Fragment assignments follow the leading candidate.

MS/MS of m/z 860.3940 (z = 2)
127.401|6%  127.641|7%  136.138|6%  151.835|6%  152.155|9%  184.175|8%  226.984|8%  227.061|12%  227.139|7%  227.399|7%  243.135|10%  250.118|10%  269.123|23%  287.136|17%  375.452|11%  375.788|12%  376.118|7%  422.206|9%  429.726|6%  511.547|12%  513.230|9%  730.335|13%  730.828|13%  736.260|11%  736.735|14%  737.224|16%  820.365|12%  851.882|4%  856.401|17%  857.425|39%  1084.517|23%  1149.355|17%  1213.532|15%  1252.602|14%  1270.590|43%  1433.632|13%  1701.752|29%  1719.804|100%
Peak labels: y4 (513.230), y7 +TKN (856.401), y9 +DL (1084.517), y11 +GE (1270.590), y12 +Y (1433.632), b3 +ATN (287.136), b13²⁺ (730.335), y2-H2O (243.135), y11-H2O (1252.602), b3-H2O (269.123), p-NH3²⁺ (851.882)
Assignment: ATNYGEDLTKNHDEL (90%)
Elemental formula: C72H110N20O29; Explained intensity: 31%; Backbone bonds with an ion: 6 of 14

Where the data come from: Sample from Homo sapiens. The sample: strain: SU-DIPG35; material: cultured cells; health: diffuse intrinsic pontine glioma; medium: tumor stem medium; extract: HLA-A2 peptide pull-down (BB7.2); method: Q Exactive Plus, nanoLC-MS/MS DDA. No protease digestion was performed before the peptides were measured.